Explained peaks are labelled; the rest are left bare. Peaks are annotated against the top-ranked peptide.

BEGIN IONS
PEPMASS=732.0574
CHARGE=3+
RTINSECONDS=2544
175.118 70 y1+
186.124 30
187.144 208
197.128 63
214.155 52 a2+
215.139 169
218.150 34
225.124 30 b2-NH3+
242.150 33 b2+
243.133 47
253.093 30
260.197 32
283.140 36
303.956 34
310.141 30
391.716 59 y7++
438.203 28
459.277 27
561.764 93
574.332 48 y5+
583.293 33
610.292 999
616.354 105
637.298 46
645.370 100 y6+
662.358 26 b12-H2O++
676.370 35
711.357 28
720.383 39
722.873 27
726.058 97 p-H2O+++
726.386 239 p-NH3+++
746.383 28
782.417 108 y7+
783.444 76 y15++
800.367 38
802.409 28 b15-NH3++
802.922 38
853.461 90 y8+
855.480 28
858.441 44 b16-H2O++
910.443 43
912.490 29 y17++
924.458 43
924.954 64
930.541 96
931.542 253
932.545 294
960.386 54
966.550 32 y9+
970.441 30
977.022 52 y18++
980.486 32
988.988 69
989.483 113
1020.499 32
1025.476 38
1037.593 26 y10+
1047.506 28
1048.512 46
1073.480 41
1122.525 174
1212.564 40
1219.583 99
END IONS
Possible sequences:
1) QLEEESKAKNALAHALQSAR (99%)
Formula: C92H156N30O32 | Error: +0.1 ppm | Explained intensity: 24% | Backbone bonds with an ion: 10 of 19 | Organism: Mus musculus | Order not shown by the fragments: Q1-L2, S6-N10, L16-A19

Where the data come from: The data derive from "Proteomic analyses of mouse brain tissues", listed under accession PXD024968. The sample was obtained from Mus musculus. Enzymatic digestion was performed using trypsin. Measured on Q Exactive HF (HCD).